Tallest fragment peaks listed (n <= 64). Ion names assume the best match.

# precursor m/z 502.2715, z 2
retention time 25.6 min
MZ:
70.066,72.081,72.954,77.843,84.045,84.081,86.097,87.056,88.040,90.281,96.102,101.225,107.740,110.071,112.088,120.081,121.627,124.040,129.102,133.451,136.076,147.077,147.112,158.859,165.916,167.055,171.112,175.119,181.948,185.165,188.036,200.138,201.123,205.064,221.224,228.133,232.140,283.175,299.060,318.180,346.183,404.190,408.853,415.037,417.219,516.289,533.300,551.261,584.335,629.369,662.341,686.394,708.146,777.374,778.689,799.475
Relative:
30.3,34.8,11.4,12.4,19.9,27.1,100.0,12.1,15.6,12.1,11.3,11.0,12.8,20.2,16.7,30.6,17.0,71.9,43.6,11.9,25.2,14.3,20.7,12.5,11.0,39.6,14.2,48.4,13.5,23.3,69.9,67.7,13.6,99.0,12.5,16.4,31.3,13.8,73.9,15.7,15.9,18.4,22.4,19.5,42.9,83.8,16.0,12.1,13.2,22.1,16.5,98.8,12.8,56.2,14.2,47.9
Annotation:
| m/z | ion |
|---|---|
| 175.119 | y1 |
| 232.140 | y2 |
| 346.183 | y4 |
| 417.219 | y5 |
| 516.289 | y6 |
| 629.369 | y7 |
| 686.394 | y8 |
| 799.475 | y9 |
| 205.064 | b2 |
| 228.133 | VAG internal |
| 72.081 | immonium V |
| 86.097 | immonium L/I |
| 112.088 | immonium R-NH3 |
Putative peptide: GM(ox)IGIVAGGGR (99%)
Modifications: oxidation on M2
Molecular formula: C41H74N14O13S
Calculated monoisotopic mass: 1002.5280 Da
Explained intensity: 39%
Bonds covered: 8 of 10
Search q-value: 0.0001
From protein: Uncharacterized protein (ASPBRDRAFT_159519, A0A1L9UAI3)
Location: 164-174
Taxon: Aspergillus brasiliensis
Residues whose order the peaks leave open: G1-M2

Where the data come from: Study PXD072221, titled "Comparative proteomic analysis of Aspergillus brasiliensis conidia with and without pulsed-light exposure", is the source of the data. The sample under study is from Aspergillus brasiliensis CBS 101740. Digestion of the proteins employed trypsin. Acquisition was done on Q Exactive HF.